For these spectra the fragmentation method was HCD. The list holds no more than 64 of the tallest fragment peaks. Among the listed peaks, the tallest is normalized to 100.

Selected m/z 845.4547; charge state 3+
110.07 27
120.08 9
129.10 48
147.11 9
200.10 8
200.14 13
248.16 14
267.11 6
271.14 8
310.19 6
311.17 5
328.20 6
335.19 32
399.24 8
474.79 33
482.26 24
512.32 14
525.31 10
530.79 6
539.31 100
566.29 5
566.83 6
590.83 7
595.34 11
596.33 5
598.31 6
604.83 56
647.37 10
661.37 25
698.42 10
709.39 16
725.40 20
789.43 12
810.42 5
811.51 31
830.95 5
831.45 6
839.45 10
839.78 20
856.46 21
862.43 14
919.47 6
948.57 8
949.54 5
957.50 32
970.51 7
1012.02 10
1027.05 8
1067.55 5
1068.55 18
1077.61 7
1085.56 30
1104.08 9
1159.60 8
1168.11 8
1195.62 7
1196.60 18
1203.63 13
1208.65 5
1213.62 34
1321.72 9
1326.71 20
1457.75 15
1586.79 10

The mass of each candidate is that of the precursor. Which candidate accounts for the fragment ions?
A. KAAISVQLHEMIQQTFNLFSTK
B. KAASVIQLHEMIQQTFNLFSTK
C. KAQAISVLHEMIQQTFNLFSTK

C - KAQAISVLHEMIQQTFNLFSTK.

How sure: very strong, 99%
Peak identities:
* 147.11 = y1
* 248.16 = y2
* 335.19 = y3
* 482.26 = y4
* 595.34 = y5
* 709.39 = y6
* 856.46 = y7
* 957.50 = y8
* 1085.56 = y9
* 1213.62 = y10
* 1326.71 = y11
* 1457.75 = y12
* 1586.79 = y13
* 862.43 = y14(2+)
* 1012.02 = y17(2+)
* 1104.08 = y19(2+)
* 1168.11 = y20(2+)
* 1203.63 = y21(2+)
* 200.14 = b2
* 328.20 = b3
* 399.24 = b4
* 512.32 = b5
* 698.42 = b7
* 811.51 = b8
* 948.57 = b9
* 474.79 = b9(2+)
* 1077.61 = b10
* 539.31 = b10(2+)
* 1208.65 = b11
* 604.83 = b11(2+)
* 1321.72 = b12
* 661.37 = b12(2+)
* 725.40 = b13(2+)
* 789.43 = b14(2+)
* 970.51 = b17(2+)
* 1027.05 = b18(2+)
* 129.10 = y1-18
* 1067.55 = y9-18
* 1195.62 = y10-18
* 1196.60 = y10-17
* 598.31 = y10-18(2+)
* 1159.60 = y20-17(2+)
* 310.19 = b3-18
* 311.17 = b3-17
* 530.79 = b10-17(2+)
* 830.95 = b15-18(2+)
* 839.45 = parent-18(3+)
* 839.78 = parent-17(3+)
* 200.10 = int AQ
* 267.11 = int HE
* 271.14 = int AQA
* 110.07 = imm. H
* 120.08 = imm. F
* 831.45 = b15-18(2+)+i